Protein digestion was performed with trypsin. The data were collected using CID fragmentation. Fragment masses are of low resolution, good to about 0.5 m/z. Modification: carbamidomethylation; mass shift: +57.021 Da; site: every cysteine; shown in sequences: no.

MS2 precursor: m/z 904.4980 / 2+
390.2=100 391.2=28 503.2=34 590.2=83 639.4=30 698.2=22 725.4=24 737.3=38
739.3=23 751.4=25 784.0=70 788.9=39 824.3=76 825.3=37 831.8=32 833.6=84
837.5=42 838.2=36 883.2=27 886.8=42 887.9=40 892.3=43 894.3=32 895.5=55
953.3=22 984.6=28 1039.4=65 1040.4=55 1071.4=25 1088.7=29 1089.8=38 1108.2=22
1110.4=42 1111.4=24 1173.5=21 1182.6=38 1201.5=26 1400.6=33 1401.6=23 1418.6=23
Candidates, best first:
1. LSLLSALASQSFSLSQR - probable
Elemental formula: C79H134N22O26
Calculated mass: 1806.9840 Da
Intensity explained: 46%
Stretches of unproven order: L1-L7, S9-Q10, S15-R17
Annotated peaks:
390.2=100[y(3)] 391.2=28[y(3) isotope] 503.2=34[y(4)] 590.2=83[y(5)] 639.4=30[unassigned] 698.2=22[b(7)] 725.4=24[unassigned] 737.3=38[y(6)]
739.3=23[unassigned] 751.4=25[b(8)-H2O] 784.0=70[unassigned] 788.9=39[unassigned] 824.3=76[y(7)] 825.3=37[y(7) isotope] 831.8=32[unassigned] 833.6=84[unassigned]
837.5=42[unassigned] 838.2=36[unassigned] 883.2=27[unassigned] 886.8=42[unassigned] 887.9=40[unassigned] 892.3=43[unassigned] 894.3=32[unassigned] 895.5=55[p-H2O++]
953.3=22[unassigned] 984.6=28[b(10)] 1039.4=65[y(9)] 1040.4=55[unassigned] 1071.4=25[b(11)] 1088.7=29[unassigned] 1089.8=38[unassigned] 1108.2=22[unassigned]
1110.4=42[y(10)] 1111.4=24[y(10) isotope] 1173.5=21[unassigned] 1182.6=38[unassigned] 1201.5=26[b(12)-NH3] 1400.6=33[unassigned] 1401.6=23[unassigned] 1418.6=23[b(14)]